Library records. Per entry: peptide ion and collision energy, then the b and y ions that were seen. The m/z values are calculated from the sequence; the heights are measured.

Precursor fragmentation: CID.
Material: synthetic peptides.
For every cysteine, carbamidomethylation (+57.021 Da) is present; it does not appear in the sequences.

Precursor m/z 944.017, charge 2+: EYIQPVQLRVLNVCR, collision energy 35
-----
293.113, 37 [b2]
335.150, 19 [y2]
406.197, 7 [b3]
434.218, 21 [y3]
515.303, 11 [y8 2+]
534.256, 31 [b4]
548.261, 40 [y4]
564.314, 11 [b9 2+]
579.332, 23 [y9 2+]
631.309, 19 [b5]
661.345, 76 [y5]
670.390, 16 [b11 2+]
677.393, 122 [y11 2+]
727.412, 68 [b12 2+]
730.377, 10 [b6]
741.422, 58 [y12 2+]
760.413, 120 [y6]
797.964, 104 [y13 2+]
858.436, 53 [b7]
879.496, 1000 [y14 2+]
916.515, 73 [y7]
971.520, 11 [b8]
1029.599, 24 [y8]
1127.621, 59 [b9]
1157.657, 6 [y9]
1226.689, 36 [b10]
1256.726, 10 [y10]
1339.773, 71 [b11]
1353.778, 43 [y11]
1453.816, 48 [b12]
1481.837, 13 [y12]
1552.885, 53 [b13]
1594.921, 4 [y13]
1712.915, 100 [b14]
1757.984, 5 [y14]
-----

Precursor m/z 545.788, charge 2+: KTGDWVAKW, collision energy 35
-----
205.097, 376 [y1]
230.150, 34 [b2]
252.152, 12 [y4 2+]
287.171, 15 [b3]
333.192, 273 [y2]
344.177, 12 [b6 2+]
345.192, 15 [y5 2+]
379.695, 14 [b7 2+]
402.198, 347 [b4]
404.229, 203 [y3]
431.216, 45 [y7 2+]
443.743, 160 [b8 2+]
481.740, 88 [y8 2+]
503.298, 133 [y4]
588.278, 78 [b5]
687.346, 342 [b6]
689.377, 354 [y5]
758.383, 961 [b7]
804.404, 20 [y6]
861.425, 193 [y7]
886.478, 1000 [b8]
962.473, 545 [y8]
-----

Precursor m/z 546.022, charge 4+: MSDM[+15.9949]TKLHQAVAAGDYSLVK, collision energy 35
-----
180.136, 8 [y3 2+]
219.080, 36 [b2]
223.652, 21 [y4 2+]
246.181, 53 [y2]
305.184, 62 [y5 2+]
334.107, 41 [b3]
359.265, 80 [y3]
362.697, 79 [y6 2+]
387.179, 114 [b10 3+]
391.208, 314 [y7 2+]
412.188, 24 [b7 2+]
426.727, 270 [y8 2+]
443.881, 340 [b12 3+]
446.297, 271 [y4]
453.574, 45 [y13 3+]
462.245, 156 [y9 2+]
467.560, 642 [b13 3+]
480.717, 40 [b8 2+]
481.142, 97 [b4]
486.567, 315 [b14 3+]
491.268, 37 [y14 3+]
533.967, 306 [y15 3+]
567.649, 58 [y16 3+]
579.264, 37 [b16 3+]
580.265, 145 [b10 2+]
582.190, 18 [b5]
608.275, 56 [b17 3+]
609.361, 301 [y5]
611.327, 83 [y12 2+]
616.661, 51 [y17 3+]
629.800, 268 [b11 2+]
645.969, 134 [b18 3+]
655.003, 133 [y18 3+]
665.318, 1000 [b12 2+]
678.992, 143 [b19 3+]
679.857, 72 [y13 2+]
710.285, 80 [b6]
724.388, 235 [y6]
729.347, 183 [b14 2+]
736.399, 19 [y14 2+]
781.409, 467 [y7]
786.861, 459 [b15 2+]
800.446, 2 [y15 2+]
823.369, 9 [b7]
852.446, 122 [y8]
868.393, 108 [b16 2+]
911.909, 51 [b17 2+]
923.483, 91 [y9]
924.488, 51 [y17 2+]
960.428, 19 [b8]
968.451, 46 [b18 2+]
1022.552, 4 [y10]
1093.589, 5 [y11]
-----

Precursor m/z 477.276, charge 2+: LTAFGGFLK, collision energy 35
-----
147.113, 10 [y1]
215.139, 272 [b2]
260.197, 10 [y2]
261.158, 3 [y5 2+]
286.176, 16 [b3]
334.692, 1 [y6 2+]
370.211, 33 [y7 2+]
407.265, 7 [y3]
420.734, 25 [y8 2+]
433.245, 53 [b4]
464.287, 27 [y4]
490.266, 7 [b5]
521.308, 175 [y5]
547.287, 3 [b6]
668.377, 242 [y6]
694.356, 6 [b7]
739.414, 1000 [y7]
807.440, 32 [b8]
840.461, 104 [y8]
-----